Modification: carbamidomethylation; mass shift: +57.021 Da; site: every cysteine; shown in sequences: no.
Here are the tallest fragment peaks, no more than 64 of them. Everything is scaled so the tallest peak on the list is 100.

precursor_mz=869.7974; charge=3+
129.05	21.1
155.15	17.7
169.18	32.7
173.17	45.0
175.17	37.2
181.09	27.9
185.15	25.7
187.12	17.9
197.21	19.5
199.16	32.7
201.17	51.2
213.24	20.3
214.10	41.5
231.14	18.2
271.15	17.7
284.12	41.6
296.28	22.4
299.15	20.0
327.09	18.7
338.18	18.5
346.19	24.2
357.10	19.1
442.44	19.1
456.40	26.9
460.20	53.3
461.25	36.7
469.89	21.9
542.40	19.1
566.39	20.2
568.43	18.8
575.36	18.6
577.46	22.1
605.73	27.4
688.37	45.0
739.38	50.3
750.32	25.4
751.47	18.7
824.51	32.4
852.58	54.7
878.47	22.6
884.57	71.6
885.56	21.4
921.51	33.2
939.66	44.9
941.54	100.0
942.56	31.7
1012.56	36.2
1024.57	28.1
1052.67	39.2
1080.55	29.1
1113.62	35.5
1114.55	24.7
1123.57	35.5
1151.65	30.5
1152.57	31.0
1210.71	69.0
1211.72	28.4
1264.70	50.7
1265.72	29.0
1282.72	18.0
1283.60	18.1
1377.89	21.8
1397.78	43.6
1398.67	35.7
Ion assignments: 175.17 [y1+], 460.20 [y3+], 231.14 [y3++], 575.36 [y4+], 688.37 [y5+], 884.57 [y7+], 941.54 [y8+], 1012.56 [y9+], 1113.62 [y10+], 1210.71 [y11+], 878.47 [y16++], 201.17 [b2+], 357.10 [b3+], 739.38 [b7+], 852.58 [b8+], 939.66 [b9+], 1052.67 [b10+], 577.46 [b11++], 1282.72 [b12+], 1397.78 [b13+], 173.17 [a2+], 885.56 [y7+ iso1], 942.56 [y8+ iso1], 1114.55 [y10+ iso1], 1211.72 [y11+ iso1], 1283.60 [b12+ iso1], 1398.67 [b13+ iso1]
Leading candidate: AERPTALISLTEDPTAGPVLDWVR [0.99]
Calculated monoisotopic mass: 2606.3704 Da | Error: -0.0 ppm | Matched intensity: 52% | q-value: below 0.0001 | Protein: Urease accessory protein UreG (ureG, I7GA30) | Residues: 194-217 | Species: Mycolicibacterium smegmatis | Order not fixed by the main ion series: A1-E2, P4-L7, P18-V19, W22-V23

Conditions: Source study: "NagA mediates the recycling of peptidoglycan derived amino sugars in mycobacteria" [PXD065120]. Material from Mycolicibacterium smegmatis was analysed. Sample details: material: whole cells; medium: Middlebrook 7H9; time: mid-exponential phase (OD600 0.8); genotype: wild type. Digestion enzyme: trypsin. Measured on Orbitrap Fusion. Expect fragment mass errors of up to 0.5 m/z.